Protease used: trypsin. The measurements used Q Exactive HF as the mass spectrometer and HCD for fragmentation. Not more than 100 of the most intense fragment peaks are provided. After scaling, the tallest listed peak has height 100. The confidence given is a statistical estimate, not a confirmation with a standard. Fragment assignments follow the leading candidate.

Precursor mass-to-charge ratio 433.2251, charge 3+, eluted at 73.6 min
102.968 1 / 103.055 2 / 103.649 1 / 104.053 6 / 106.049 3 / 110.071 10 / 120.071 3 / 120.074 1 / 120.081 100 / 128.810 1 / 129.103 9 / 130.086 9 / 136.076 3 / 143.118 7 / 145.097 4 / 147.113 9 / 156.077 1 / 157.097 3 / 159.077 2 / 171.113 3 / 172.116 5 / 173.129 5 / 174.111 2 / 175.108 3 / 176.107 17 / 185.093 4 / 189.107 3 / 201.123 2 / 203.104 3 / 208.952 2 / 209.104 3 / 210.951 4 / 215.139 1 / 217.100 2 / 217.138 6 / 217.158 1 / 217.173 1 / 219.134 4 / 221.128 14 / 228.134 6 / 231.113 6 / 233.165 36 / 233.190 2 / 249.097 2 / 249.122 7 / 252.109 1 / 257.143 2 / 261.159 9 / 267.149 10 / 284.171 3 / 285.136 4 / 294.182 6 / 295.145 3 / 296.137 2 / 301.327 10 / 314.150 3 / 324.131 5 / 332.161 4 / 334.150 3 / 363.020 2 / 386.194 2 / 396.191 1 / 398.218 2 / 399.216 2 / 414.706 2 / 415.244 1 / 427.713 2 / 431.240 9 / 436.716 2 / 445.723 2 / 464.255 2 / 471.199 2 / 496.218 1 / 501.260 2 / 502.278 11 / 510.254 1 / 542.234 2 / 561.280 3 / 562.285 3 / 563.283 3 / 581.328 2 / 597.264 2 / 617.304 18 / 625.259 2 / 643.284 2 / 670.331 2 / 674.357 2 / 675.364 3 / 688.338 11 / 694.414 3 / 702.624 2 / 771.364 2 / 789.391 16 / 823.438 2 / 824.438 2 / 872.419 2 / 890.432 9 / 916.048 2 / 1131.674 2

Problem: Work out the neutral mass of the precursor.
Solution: 1296.653 Da, i.e. (m/z − 1.00728) × 3.

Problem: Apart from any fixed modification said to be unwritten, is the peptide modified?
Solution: Yes. The peptide carries the following: deamidation on N7.

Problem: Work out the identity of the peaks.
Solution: y(1) +K at 147.113, y(2) +F at 294.182, y(3) +H at 431.240, y(4) +A at 502.278, y(5) +N(deam) at 617.304, y(6) +A at 688.338, y(7) +T at 789.391, y(8) +T at 890.432, y(8)^2 at 445.723, b(2) +LF at 261.159, y(1)-H2O at 129.103, y(1)-NH3 at 130.086, y(7)-H2O^2 at 386.194, y(8)-H2O at 872.419, y(8)-H2O^2 at 436.716, y(9)-H2O^2 at 510.254, a(2) at 233.165, internal TT-CO at 175.108, internal TT-H2O at 185.093, internal TT at 203.104, internal AH at 209.104, internal FT-CO at 221.128, internal FT-H2O at 231.113, internal FT at 249.122, internal FF-CO at 267.149, internal HF at 285.136, internal FF at 295.145, internal N(deam)AH at 324.131, internal FFT at 396.191, internal N(deam)AHF at 471.199, imm(H) at 110.071, imm(F) at 120.081

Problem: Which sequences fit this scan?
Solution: LFFTTAN(deam)AHFK [0.99]

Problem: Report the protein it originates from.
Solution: DmX-like protein 2 (Dmxl2, Q8BPN8), residues 1883 to 1893.

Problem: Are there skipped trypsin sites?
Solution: None.